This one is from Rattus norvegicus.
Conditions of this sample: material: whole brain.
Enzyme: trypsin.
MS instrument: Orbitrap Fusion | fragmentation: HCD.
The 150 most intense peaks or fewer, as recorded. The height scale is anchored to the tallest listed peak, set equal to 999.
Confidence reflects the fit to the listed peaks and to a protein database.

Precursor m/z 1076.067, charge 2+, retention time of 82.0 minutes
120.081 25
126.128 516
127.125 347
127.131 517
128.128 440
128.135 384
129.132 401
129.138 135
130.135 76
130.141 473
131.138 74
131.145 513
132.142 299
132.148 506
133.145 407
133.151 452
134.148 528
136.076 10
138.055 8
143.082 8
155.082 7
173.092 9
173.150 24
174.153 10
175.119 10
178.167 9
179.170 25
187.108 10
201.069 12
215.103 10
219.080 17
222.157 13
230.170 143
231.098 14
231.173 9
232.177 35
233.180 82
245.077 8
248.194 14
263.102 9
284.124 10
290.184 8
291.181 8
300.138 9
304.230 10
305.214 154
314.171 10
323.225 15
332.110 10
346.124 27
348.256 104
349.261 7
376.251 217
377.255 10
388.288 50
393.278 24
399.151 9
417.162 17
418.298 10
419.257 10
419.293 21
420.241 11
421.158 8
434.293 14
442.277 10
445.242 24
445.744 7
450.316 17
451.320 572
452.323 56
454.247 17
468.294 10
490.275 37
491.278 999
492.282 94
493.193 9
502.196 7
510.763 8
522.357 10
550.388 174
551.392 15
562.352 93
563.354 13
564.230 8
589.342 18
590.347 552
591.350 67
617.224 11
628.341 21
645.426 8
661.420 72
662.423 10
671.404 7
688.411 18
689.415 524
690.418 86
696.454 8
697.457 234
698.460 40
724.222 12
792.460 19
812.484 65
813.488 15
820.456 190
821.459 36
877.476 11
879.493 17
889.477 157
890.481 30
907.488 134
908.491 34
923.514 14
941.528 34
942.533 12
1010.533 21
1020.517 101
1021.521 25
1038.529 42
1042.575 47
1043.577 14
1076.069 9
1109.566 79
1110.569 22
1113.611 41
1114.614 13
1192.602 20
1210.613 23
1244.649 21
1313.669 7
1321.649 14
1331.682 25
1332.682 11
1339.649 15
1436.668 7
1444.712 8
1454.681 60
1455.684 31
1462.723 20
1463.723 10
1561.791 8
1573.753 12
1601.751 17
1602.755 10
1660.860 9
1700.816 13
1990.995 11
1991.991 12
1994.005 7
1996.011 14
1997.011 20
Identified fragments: y1 at 451.320 | y2 at 550.388 | y3 at 697.457 | y4 at 812.484 | y5 at 941.528 | y6 at 1042.575 | y7 at 1113.611 | y8 at 1244.649 | y9 at 1331.682 | y10 at 1462.723 | y11 at 1561.791 | y12 at 1660.860 | b1 at 376.251 | b2 at 491.278 | b3 at 590.347 | b4 at 689.415 | b5 at 820.456 | b6 at 907.488 | b7 at 1038.529 | b8 at 1109.566 | b9 at 1210.613 | b10 at 1339.649 | b11 at 1454.681 | b12 at 1601.751 | b13 at 1700.816 | y1-17 at 434.293 | y5-18 at 923.514 | y9-18 at 1313.669 | y10-18 at 1444.712 | b4-18 at 671.404 | b6-18 at 889.477 | b7-18 at 1020.517 | b9-18 at 1192.602 | b10-18 at 1321.649 | b11-18 at 1436.668 | a1 at 348.256 | a3 at 562.352 | a4 at 661.420 | a5 at 792.460 | a6 at 879.493 | a7 at 1010.533 | a12 at 1573.753 | prec^2 at 1076.069 | int AT-18 at 155.082 | int AT at 173.092 | int DV-28 at 187.108 | int MS-18 at 201.069 | int DV at 215.103 | int MS at 219.080 | int TE at 231.098 | int ED at 245.077 | int DF at 263.102 | int DVV at 314.171 | int TED at 346.124 | int ATED at 417.162 | int MSMA at 421.158 | int TEDF at 493.193 | F immonium at 120.081 | cleaved tag at 305.214 | reporter at 126.128 | reporter at 127.125 | reporter at 127.131 | reporter at 128.128 | reporter at 128.135 | reporter at 129.132 | reporter at 129.138 | reporter at 130.135 | reporter at 130.141 | reporter at 131.138 | reporter at 131.145 | reporter at 132.142 | reporter at 132.148 | reporter at 133.145 | reporter at 133.151 | reporter at 134.148 | a1 iso1 at 349.261 | b1 iso1 at 377.255 | y1 iso1 at 452.323 | b2 iso1 at 492.282 | y2 iso1 at 551.392 | a3 iso1 at 563.354 | b3 iso1 at 591.350 | a4 iso1 at 662.423 | b4 iso1 at 690.418 | y3 iso1 at 698.460 | y4 iso1 at 813.488 | b5 iso1 at 821.459 | b6-18 iso1 at 890.481 | b6 iso1 at 908.491 | y5 iso1 at 942.533 | b7-18 iso1 at 1021.521 | y6 iso1 at 1043.577 | b8 iso1 at 1110.569 | y7 iso1 at 1114.614 | y9 iso1 at 1332.682 | b11 iso1 at 1455.684 | y10 iso1 at 1463.723 | b12 iso1 at 1602.755
ID: (tmtpro)-ADVVMSMATEDFVK(tmtpro)
Estimated confidence: 0.99
Other candidates: none close
Calculated monoisotopic mass: 2150.1249 Da
Backbone bonds with an ion: 13 of 13
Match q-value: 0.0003